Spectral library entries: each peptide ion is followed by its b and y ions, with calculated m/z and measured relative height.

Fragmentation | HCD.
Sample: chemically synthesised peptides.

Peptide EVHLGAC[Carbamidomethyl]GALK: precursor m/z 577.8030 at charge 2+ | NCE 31
* x 147.113; int 19; annotation y1
* x 229.118; int 2; annotation b2
* x 260.197; int 12; annotation y2
* x 331.234; int 2; annotation y3
* x 366.177; int 56; annotation b3
* x 384.179; int 1; annotation b7^2+
* x 388.255; int 6; annotation y4
* x 412.690; int 1; annotation b8^2+
* x 448.208; int 1; annotation b9^2+
* x 463.747; int 100; annotation y9^2+
* x 479.261; int 11; annotation b4
* x 513.282; int 7; annotation y10^2+
* x 536.283; int 2; annotation b5
* x 548.286; int 8; annotation y5
* x 607.320; int 3; annotation b6
* x 619.323; int 7; annotation y6
* x 676.345; int 89; annotation y7
* x 767.350; int 1; annotation b7
* x 789.429; int 57; annotation y8
* x 824.372; int 5; annotation b8
* x 895.409; int 14; annotation b9
* x 926.488; int 15; annotation y9
* x 1008.493; int 4; annotation b10
* x 1025.556; int 1; annotation y10

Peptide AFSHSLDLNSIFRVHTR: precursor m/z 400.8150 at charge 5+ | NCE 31
* x 175.119; int 19; annotation y1
* x 219.113; int 3; annotation b2
* x 256.651; int 1; annotation y4^2+
* x 272.493; int 1; annotation y6^3+
* x 276.167; int 8; annotation y2
* x 310.187; int 1; annotation y7^3+
* x 334.701; int 6; annotation y5^2+
* x 379.677; int 1; annotation b7^2+
* x 408.235; int 100; annotation y6^2+
* x 413.226; int 9; annotation y3
* x 443.204; int 1; annotation b4
* x 464.777; int 30; annotation y7^2+
* x 508.293; int 59; annotation y8^2+
* x 512.294; int 12; annotation y4
* x 530.236; int 3; annotation b5
* x 565.315; int 38; annotation y9^2+
* x 621.857; int 7; annotation y10^2+
* x 679.370; int 7; annotation y11^2+
* x 758.347; int 9; annotation b7
* x 871.431; int 4; annotation b8

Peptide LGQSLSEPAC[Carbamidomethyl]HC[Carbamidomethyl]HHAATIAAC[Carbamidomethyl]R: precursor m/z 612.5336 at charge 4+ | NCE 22
* x 171.113; int 15; annotation b2
* x 175.119; int 1; annotation y1
* x 239.116; int 1; annotation y4^2+
* x 295.658; int 1; annotation y5^2+
* x 299.171; int 28; annotation b3
* x 335.150; int 1; annotation y2
* x 386.203; int 10; annotation b4
* x 406.187; int 2; annotation y3
* x 477.224; int 6; annotation y4
* x 485.748; int 2; annotation y9^2+
* x 499.287; int 10; annotation b5
* x 522.227; int 1; annotation y13^3+
* x 538.901; int 1; annotation b14^3+
* x 545.906; int 1; annotation y14^3+
* x 554.277; int 1; annotation y10^2+
* x 562.581; int 4; annotation b15^3+
* x 578.257; int 26; annotation y15^3+
* x 586.260; int 4; annotation b16^3+
* x 590.308; int 3; annotation y5
* x 619.942; int 3; annotation b17^3+
* x 621.272; int 10; annotation y16^3+
* x 634.293; int 1; annotation y11^2+
* x 650.282; int 80; annotation y17^3+
* x 657.637; int 2; annotation b18^3+
* x 681.316; int 1; annotation b19^3+
* x 687.977; int 33; annotation y18^3+
* x 691.356; int 4; annotation y6
* x 702.822; int 2; annotation y12^2+
* x 715.362; int 1; annotation b7
* x 716.988; int 100; annotation y19^3+
* x 759.674; int 17; annotation y20^3+
* x 762.393; int 4; annotation y7
* x 778.681; int 51; annotation y21^3+
* x 782.838; int 1; annotation y13^2+
* x 807.849; int 1; annotation b14^2+
* x 818.356; int 1; annotation y14^2+
* x 833.430; int 1; annotation y8
* x 866.883; int 5; annotation y15^2+
* x 929.410; int 1; annotation b17^2+
* x 974.920; int 2; annotation y17^2+

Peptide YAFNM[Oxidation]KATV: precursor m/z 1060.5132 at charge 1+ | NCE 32
* x 235.108; int 59; annotation b2
* x 382.176; int 37; annotation b3
* x 418.266; int 100; annotation y4
* x 496.219; int 61; annotation b4
* x 565.301; int 29; annotation y5
* x 643.254; int 64; annotation b5
* x 679.344; int 31; annotation y6
* x 771.349; int 41; annotation b6
* x 826.413; int 24; annotation y7
* x 842.387; int 98; annotation b7
* x 897.450; int 8; annotation y8
* x 943.434; int 34; annotation b8

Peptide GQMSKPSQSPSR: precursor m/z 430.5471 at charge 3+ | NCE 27
* x 175.119; int 3; annotation y1
* x 180.106; int 3; annotation y3^2+
* x 186.087; int 43; annotation b2
* x 223.622; int 2; annotation y4^2+
* x 358.673; int 3; annotation b7^2+
* x 359.204; int 22; annotation y3
* x 379.693; int 18; annotation y7^2+
* x 443.741; int 24; annotation y8^2+
* x 446.236; int 26; annotation y4
* x 487.257; int 31; annotation y9^2+
* x 552.777; int 100; annotation y10^2+
* x 574.294; int 4; annotation y5
* x 661.326; int 4; annotation y6
* x 758.379; int 100; annotation y7

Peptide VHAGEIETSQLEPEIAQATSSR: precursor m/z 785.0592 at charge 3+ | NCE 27
* x 175.119; int 2; annotation y1
* x 237.135; int 4; annotation b2
* x 262.151; int 2; annotation y2
* x 304.164; int 1; annotation b6^2+
* x 308.172; int 1; annotation b3
* x 349.183; int 6; annotation y3
* x 360.685; int 1; annotation y7^2+
* x 365.193; int 1; annotation b4
* x 368.685; int 4; annotation b7^2+
* x 419.209; int 12; annotation b8^2+
* x 450.231; int 9; annotation y4
* x 462.725; int 6; annotation b9^2+
* x 494.236; int 7; annotation b5
* x 521.268; int 15; annotation y5
* x 526.754; int 8; annotation b10^2+
* x 530.275; int 69; annotation y10^2+
* x 583.296; int 15; annotation b11^2+
* x 594.796; int 2; annotation y11^2+
* x 607.320; int 12; annotation b6
* x 647.817; int 4; annotation b12^2+
* x 649.326; int 14; annotation y6
* x 651.338; int 1; annotation y12^2+
* x 696.344; int 1; annotation b13^2+
* x 720.363; int 27; annotation y7
* x 736.362; int 21; annotation b7
* x 833.448; int 12; annotation y8
* x 837.410; int 13; annotation b8
* x 852.926; int 1; annotation b16^2+
* x 924.442; int 7; annotation b9
* x 952.473; int 2; annotation b18^2+
* x 962.490; int 4; annotation y9
* x 1052.501; int 26; annotation b10
* x 1059.543; int 100; annotation y10
* x 1165.585; int 9; annotation b11
* x 1188.585; int 16; annotation y11
* x 1294.627; int 27; annotation b12
* x 1301.670; int 6; annotation y12
* x 1429.728; int 1; annotation y13
* x 1520.723; int 1; annotation b14

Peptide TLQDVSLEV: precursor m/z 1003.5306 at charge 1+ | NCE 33
* x 215.139; int 64; annotation b2
* x 247.129; int 4; annotation y2
* x 343.198; int 27; annotation b3
* x 458.225; int 100; annotation b4
* x 557.293; int 21; annotation b5
* x 644.325; int 12; annotation b6

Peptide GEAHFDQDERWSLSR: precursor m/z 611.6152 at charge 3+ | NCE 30
* x 175.119; int 6; annotation y1
* x 187.071; int 13; annotation b2
* x 258.108; int 1; annotation b3
* x 262.151; int 1; annotation y2
* x 395.167; int 11; annotation b4
* x 402.727; int 7; annotation y6^2+
* x 462.267; int 4; annotation y4
* x 467.249; int 100; annotation y7^2+
* x 524.762; int 1; annotation y8^2+
* x 542.236; int 4; annotation b5
* x 588.791; int 17; annotation y9^2+
* x 646.305; int 24; annotation y10^2+
* x 648.346; int 5; annotation y5
* x 657.263; int 4; annotation b6
* x 719.839; int 69; annotation y11^2+
* x 729.805; int 1; annotation b12^2+
* x 785.321; int 1; annotation b7
* x 788.369; int 21; annotation y12^2+
* x 823.887; int 12; annotation y13^2+
* x 829.863; int 1; annotation b14^2+
* x 900.348; int 18; annotation b8

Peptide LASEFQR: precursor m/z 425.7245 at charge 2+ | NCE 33
* x 175.119; int 31; annotation y1
* x 185.128; int 27; annotation b2
* x 303.178; int 6; annotation y2
* x 369.182; int 6; annotation y6^2+
* x 450.246; int 29; annotation y3
* x 579.289; int 10; annotation y4
* x 666.321; int 100; annotation y5
* x 737.358; int 56; annotation y6

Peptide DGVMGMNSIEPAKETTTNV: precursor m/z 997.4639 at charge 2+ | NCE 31
* x 232.129; int 34; annotation y2
* x 272.124; int 93; annotation b3
* x 333.177; int 12; annotation y3
* x 460.186; int 35; annotation b5
* x 591.227; int 30; annotation b6
* x 792.410; int 16; annotation y7
* x 960.500; int 100; annotation y9
* x 1034.428; int 15; annotation b10
* x 1089.542; int 45; annotation y10
* x 1202.626; int 11; annotation y11
* x 1289.658; int 19; annotation y12
* x 1403.701; int 34; annotation y13
* x 1591.763; int 17; annotation y15

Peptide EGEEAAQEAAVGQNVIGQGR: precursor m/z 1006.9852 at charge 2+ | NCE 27
* x 232.140; int 16; annotation y2
* x 417.220; int 43; annotation y4
* x 516.194; int 11; annotation b5
* x 530.305; int 28; annotation y5
* x 587.231; int 10; annotation b6
* x 743.416; int 13; annotation y7
* x 844.332; int 9; annotation b8
* x 871.474; int 11; annotation y8
* x 915.369; int 10; annotation b9
* x 928.496; int 100; annotation y9
* x 986.406; int 17; annotation b10
* x 1027.564; int 45; annotation y10
* x 1098.601; int 37; annotation y11
* x 1169.639; int 39; annotation y12
* x 1298.681; int 26; annotation y13
* x 1426.740; int 24; annotation y14
* x 1497.777; int 16; annotation y15
* x 1568.814; int 11; annotation y16